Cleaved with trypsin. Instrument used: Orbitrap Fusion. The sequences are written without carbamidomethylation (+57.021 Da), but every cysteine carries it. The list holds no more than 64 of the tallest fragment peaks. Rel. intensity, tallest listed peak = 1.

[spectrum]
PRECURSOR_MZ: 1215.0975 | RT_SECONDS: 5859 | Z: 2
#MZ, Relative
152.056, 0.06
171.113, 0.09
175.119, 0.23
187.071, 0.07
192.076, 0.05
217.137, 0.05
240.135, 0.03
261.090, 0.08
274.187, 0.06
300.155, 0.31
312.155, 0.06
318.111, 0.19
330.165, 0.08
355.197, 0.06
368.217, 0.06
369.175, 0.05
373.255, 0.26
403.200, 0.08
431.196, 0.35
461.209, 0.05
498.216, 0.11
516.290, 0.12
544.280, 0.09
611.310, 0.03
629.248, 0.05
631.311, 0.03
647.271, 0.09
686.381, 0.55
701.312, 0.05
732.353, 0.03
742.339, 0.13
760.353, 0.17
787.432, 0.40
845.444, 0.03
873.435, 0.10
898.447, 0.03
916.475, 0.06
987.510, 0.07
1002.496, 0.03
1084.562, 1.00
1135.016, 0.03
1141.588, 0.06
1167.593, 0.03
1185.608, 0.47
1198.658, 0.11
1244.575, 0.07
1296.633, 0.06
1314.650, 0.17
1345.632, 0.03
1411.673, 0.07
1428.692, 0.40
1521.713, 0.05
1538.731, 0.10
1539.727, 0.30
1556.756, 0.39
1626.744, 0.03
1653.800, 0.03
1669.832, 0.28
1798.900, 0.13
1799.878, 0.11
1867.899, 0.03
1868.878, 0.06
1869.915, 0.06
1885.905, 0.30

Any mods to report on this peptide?
None to report.

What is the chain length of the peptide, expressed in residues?
Its length is 22 residues.

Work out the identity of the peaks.
y1 +R: 175.119
y2 +V: 274.187
y3 +V: 373.255
y6 +PTD: 686.381
y7 +T: 787.432
y8 +E: 916.475
y9 +A: 987.510
y10 +P: 1084.562
y11 +T: 1185.608
y12 +E: 1314.650
y13 +N: 1428.692
y14 +Q: 1556.756
y15 +I: 1669.832
y17 +SE: 1885.905
b2 +LG: 171.113
b3 +E: 300.155
b4 +M: 431.196
b5 +I: 544.280
b6 +S: 631.311
b7 +E: 760.353
b8 +I: 873.435
b11 +QNE: 1244.575
b12 +T: 1345.632
y11-H2O: 1167.593
y12-H2O: 1296.633
y13-NH3: 1411.673
y14-H2O: 1538.731
y14-NH3: 1539.727
y17-H2O: 1867.899
y17-NH3: 1868.878
b7-H2O: 742.339
a4: 403.200
a7: 732.353
a8: 845.444
int(GE): 187.071
int(EM): 261.090
int(ISE-H2O): 312.155
int(GEM): 318.111
int(ISE): 330.165
int(EMIS): 461.209

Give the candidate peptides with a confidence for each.
LGEMISEIQNETPAETPTDVVR (0.99)

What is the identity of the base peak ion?
At m/z 1084.562: y10, corresponding to the last 10 residues (PAETPTDVVR), charge 1+.

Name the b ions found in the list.
b2, b3, b4, b5, b6, b7, b8, b11 and b12.

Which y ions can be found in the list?
y1, y2, y3, y6, y7, y8, y9, y10, y11, y12, y13, y14, y15 and y17.